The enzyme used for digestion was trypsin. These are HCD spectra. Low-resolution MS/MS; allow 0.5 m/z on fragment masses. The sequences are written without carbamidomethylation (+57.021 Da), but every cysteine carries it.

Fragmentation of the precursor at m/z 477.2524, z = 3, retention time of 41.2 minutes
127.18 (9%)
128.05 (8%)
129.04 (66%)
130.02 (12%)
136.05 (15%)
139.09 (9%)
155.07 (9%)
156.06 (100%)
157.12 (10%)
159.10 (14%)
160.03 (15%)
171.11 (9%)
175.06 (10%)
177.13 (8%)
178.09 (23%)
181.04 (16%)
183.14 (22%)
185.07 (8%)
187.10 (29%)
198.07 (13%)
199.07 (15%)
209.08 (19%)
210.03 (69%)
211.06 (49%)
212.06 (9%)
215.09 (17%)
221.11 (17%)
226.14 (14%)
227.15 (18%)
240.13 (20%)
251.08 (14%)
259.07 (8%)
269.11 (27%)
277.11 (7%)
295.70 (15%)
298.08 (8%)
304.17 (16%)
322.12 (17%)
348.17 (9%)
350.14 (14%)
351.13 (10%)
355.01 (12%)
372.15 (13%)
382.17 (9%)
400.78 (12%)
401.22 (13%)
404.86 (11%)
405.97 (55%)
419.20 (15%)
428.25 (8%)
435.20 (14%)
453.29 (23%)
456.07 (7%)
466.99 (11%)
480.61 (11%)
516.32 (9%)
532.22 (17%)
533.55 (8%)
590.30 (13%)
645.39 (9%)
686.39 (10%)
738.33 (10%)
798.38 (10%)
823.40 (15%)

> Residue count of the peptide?
It has 12 residues.

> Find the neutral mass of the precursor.
Subtract 1.00728 from the m/z and multiply the result by 3: 1428.735 Da.

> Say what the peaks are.
y1 +H 156.06
y2 +L 269.11
y3 +L 382.17
y4 +A 453.29
y5 +H 590.30
y7^2+ +PL 400.78
b2-H2O 226.14
b2-NH3 or y4^2+ 227.15

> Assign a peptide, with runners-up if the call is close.
1. QDEEKPLHALLH [firm]

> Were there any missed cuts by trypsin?
No site was missed.